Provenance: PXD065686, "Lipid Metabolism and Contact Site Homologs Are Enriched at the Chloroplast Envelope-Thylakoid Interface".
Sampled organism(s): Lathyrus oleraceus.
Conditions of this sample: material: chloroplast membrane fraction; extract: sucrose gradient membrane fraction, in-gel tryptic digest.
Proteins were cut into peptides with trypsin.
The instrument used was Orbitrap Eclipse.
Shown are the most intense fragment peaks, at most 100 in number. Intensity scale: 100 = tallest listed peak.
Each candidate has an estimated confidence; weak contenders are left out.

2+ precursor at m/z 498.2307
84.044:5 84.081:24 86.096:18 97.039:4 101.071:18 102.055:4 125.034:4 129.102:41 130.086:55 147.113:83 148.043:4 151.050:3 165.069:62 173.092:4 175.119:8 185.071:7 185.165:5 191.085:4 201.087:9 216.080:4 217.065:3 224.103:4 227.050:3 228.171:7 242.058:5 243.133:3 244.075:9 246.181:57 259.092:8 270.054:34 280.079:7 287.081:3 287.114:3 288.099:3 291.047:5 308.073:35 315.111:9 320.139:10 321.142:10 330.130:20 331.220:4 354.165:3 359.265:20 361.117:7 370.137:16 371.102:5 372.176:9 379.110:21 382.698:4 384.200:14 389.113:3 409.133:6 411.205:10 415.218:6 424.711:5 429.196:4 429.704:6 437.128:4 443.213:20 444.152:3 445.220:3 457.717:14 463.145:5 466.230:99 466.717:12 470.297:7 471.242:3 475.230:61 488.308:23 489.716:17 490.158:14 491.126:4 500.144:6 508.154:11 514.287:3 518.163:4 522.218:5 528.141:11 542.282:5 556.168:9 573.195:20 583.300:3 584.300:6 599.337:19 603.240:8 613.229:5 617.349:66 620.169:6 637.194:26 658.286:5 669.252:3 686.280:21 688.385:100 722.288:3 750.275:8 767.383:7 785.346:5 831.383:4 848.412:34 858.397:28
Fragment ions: immonium E-H2O (84.044), immonium K-NH3 (84.081), immonium L/I (86.096), immonium E (102.055), y1-H2O (129.102), y1-NH3 (130.086), y1 (147.113), internal AE-CO (173.092), internal AE (201.087), y2-H2O (228.171), internal EI (243.133), b2-CH4SO (244.075), y2 (246.181), internal EE (259.092), a2 (280.079), b2 (308.073), b3-CH4SO (315.111), internal AEE (330.130), internal EEI-H2O (354.165), y3 (359.265), internal C[+57.0215]AE (361.117), internal EEI (372.176), b3 (379.110), y7++ (424.711), internal AEEI (443.213), b4-CH4SO (444.152), precursor-CH4SO++ (466.230), y4-H2O (470.297), internal EEIV (471.242), y4 (488.308), precursor-NH3++ (489.716), internal C[+57.0215]AEE (490.158), b4 (508.154), b5-CH4SO (573.195), y5-H2O (599.337), y5 (617.349), b5 (637.194), b6-CH4SO (686.280), y6 (688.385), a6 (722.288), b6 (750.275), b7-CH4SO (785.346), y7-NH3 (831.383), y7 (848.412)
Proposed sequence: M[+15.9949]C[+57.0215]AEEIVK (high)
Theoretical neutral mass: 994.4464 Da
Precursor mass error: +0.5 ppm
Bond coverage: 7 of 7
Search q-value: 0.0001
Protein's organism: Pisum sativum
Residues whose order the peaks leave open: none